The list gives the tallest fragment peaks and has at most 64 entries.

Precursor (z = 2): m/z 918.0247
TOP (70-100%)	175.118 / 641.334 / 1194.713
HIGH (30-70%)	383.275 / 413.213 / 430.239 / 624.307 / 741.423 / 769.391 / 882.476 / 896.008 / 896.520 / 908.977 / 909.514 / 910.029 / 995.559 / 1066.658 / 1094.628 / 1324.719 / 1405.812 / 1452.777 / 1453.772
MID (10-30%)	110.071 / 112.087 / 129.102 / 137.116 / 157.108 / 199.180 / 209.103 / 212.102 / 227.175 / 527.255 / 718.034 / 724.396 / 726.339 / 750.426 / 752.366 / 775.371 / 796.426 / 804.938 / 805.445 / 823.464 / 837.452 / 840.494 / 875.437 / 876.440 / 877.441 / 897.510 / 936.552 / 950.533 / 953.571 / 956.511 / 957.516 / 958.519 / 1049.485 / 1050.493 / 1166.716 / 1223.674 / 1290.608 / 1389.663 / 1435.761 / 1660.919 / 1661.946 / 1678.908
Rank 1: ILRQTEVLLQPNPSAR
Certainty: 99%
Elemental formula: C80H139N25O24; Mass error: -4.2 ppm; Explained intensity: 70%; Backbone bonds with an ion: 11 of 15; Source protein: Endophilin-B2 (SH3GLB2, Q9NR46); Protein's organism: Homo sapiens; Precursor neutral mass: 1834.035 Da; Stretches of unproven order: P11-N12, P13-A15
Peak annotations: Imm-R-NH3 at 112.087; y(1)-H2O at 157.108; y(1) at 175.118; a(2) at 199.180; int. PN at 212.102; b(2) at 227.175; b(3) at 383.275; y(4)-NH3 at 413.213; y(4) at 430.239; y(5)-NH3 at 527.255; y(6)-NH3 at 624.307; y(6) at 641.334; b(6)-NH3 at 724.396; b(6) at 741.423; y(7)-NH3 at 752.366; y(7) at 769.391; y(14)-NH3++ at 796.426; y(14)++ at 804.938; y(14)++ 13C at 805.445; b(7)-NH3 at 823.464; b(7) at 840.494; y(8) at 882.476; p-NH3++ at 909.514; b(8)-NH3 at 936.552; b(8) at 953.571; y(9) at 995.559; b(9) at 1066.658; y(10) at 1094.628; a(10) at 1166.716; b(10) at 1194.713; y(11) at 1223.674; y(12) at 1324.719; b(12) at 1405.812; y(13)-NH3 at 1435.761; y(13) at 1452.777; y(13) 13C at 1453.772; b(15) at 1660.919

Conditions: Source organism: Homo sapiens. Sample conditions: strain: HEK293; material: cells; extract: total proteome; method: SILAC labelling; fraction: 09. Peptides were generated by digestion with trypsin. The fragments were produced by HCD.